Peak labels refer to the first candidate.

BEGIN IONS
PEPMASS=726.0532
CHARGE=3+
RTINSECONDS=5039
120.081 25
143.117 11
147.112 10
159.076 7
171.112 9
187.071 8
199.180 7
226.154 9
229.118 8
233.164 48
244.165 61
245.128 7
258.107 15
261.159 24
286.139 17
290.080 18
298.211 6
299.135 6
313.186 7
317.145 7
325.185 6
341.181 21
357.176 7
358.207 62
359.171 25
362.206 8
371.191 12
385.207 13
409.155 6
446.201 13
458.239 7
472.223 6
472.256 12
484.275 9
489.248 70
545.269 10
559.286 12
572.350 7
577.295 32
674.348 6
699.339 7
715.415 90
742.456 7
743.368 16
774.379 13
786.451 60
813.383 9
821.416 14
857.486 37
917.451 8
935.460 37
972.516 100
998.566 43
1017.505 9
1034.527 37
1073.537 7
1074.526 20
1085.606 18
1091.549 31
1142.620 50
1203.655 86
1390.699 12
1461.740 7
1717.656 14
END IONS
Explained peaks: 147.112 = y1 +K, 244.165 = y2 +P, 358.207 = y3 +N, 489.248 = y4 +M, 245.128 = y4^2, 715.415 = y6 +IL, 786.451 = y7 +A, 857.486 = y8 +A, 972.516 = y9 +D, 1085.606 = y10 +I, 1142.620 = y11 +G, 261.159 = b2 +FI, 362.206 = b3 +T, 577.295 = b5 +QS, 674.348 = b6 +P, 821.416 = b7 +F, 935.460 = b8 +N, 1034.527 = b9 +V, 1091.549 = b10 +G, 1390.699 = b13 +IDA, 1461.740 = b14 +A, 226.154 = y2-H2O, 341.181 = y3-NH3, 472.223 = y4-NH3, 472.256 = b4-H2O, 559.286 = b5-H2O, 917.451 = b8-H2O, 1017.505 = b9-NH3, 1073.537 = b10-H2O, 1074.526 = b10-NH3, 233.164 = a2, 143.117 = int GI-CO, 159.076 = int DA-CO, 171.112 = int GI, 187.071 = int DA, 229.118 = int ID, 258.107 = int DAA, 286.139 = int GID, 298.211 = int AIL, 299.135 = int TQS-H2O, 317.145 = int TQS, 357.176 = int GIDA, 359.171 = int PFN, 371.191 = int IDAA, 385.207 = int VGID, 446.201 = int SPFN, 458.239 = int PFNV, 120.081 = F immonium
Putative peptide: FITQSPFNVGIDAAILMNPK, probability 99%
Modified residues: none | Calculated monoisotopic mass: 2175.1398 Da | Error: -0.9 ppm | Share of listed intensity explained: 81% | Species: Staphylococcus aureus | Neutral mass: 2175.138 Da

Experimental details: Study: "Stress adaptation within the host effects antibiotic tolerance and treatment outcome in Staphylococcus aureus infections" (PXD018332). Source organism: Staphylococcus aureus. The study asks how host-mediated stress (acidic pH, neutrophils, murine abscesses) and antibiotic treatment promote antibiotic-tolerant persisters in Staphylococcus aureus. Proteomics of insoluble protein fractions was used to link protein aggregation with dormancy and regrowth. Experimental condition: extract: insoluble protein fraction, trypsin digest. Digestion of the proteins employed trypsin. MS instrument: Q Exactive.